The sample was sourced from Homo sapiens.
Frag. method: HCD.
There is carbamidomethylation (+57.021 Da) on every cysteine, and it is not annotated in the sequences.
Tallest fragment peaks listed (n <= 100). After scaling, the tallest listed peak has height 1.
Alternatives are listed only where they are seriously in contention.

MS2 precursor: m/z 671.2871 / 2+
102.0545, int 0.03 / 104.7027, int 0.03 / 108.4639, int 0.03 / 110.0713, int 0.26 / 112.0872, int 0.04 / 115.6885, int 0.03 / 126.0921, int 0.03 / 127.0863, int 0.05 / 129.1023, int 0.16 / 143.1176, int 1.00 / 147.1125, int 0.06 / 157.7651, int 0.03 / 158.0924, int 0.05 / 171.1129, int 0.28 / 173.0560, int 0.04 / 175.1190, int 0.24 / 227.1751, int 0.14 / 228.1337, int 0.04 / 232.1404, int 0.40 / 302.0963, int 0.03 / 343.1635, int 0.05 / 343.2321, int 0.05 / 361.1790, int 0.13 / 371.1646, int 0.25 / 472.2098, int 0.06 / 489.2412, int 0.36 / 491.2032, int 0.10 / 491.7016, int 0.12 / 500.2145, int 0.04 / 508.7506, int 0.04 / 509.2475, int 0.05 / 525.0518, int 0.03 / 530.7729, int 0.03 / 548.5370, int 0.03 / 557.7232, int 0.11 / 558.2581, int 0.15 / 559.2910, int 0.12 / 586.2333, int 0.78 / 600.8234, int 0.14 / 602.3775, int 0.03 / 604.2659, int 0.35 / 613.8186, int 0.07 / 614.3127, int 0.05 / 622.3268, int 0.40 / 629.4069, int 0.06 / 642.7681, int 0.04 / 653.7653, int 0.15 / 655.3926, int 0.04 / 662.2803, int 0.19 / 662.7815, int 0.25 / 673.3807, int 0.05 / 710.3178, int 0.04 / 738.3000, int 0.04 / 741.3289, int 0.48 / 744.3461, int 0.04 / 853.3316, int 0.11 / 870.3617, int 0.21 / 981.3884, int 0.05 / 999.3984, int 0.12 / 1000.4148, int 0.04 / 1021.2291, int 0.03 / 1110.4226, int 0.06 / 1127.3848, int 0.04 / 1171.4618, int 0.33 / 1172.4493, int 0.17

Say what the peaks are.
175.1190 y1 +R, 232.1404 y2 +G, 361.1790 y3 +E, 489.2412 y4 +Q, 604.2659 y5 +D, 741.3289 y6 +H, 371.1646 y6 2+, 870.3617 y7 +E, 999.3984 y8 +E, 500.2145 y8 2+, 557.7232 y9 2+ +D, 1171.4618 y10 +G, 586.2333 y10 2+, 642.7681 y11 2+ +I, 171.1129 b2 +GI, 228.1337 b3 +G, 343.1635 b4 +D, 472.2098 b5 +E, 738.3000 b7 +EH, 853.3316 b8 +D, 981.3884 b9 +Q, 491.2032 b9 2+, 1110.4226 b10 +E, 158.0924 y1-NH3, 491.7016 y8-NH3 2+, 143.1176 a2, 662.2803 precursor-H2O 2+, 662.7815 precursor-NH3 2+, 173.0560 GD internal, 302.0963 GDE internal, 102.0545 imm. E, 110.0713 imm. H, 112.0872 imm. R-NH3

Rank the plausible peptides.
GIGDEEHDQEGR
Reliability: 0.99
Close rivals: none in contention

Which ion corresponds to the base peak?
The ion a2 accounts for m/z 143.1176: the first 2 residues (GI), charge 1+, minus CO.

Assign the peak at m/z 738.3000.
The peak at m/z 738.3000 comes from b7, that is, the first 7 residues (GIGDEEH), charge 1+.

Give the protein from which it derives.
DNA repair nuclease/redox regulator APEX1 (APEX1, P27695), residues 145 to 156.

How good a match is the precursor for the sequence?
That is an error of +0.3 ppm, since the calculated m/z is 671.2869.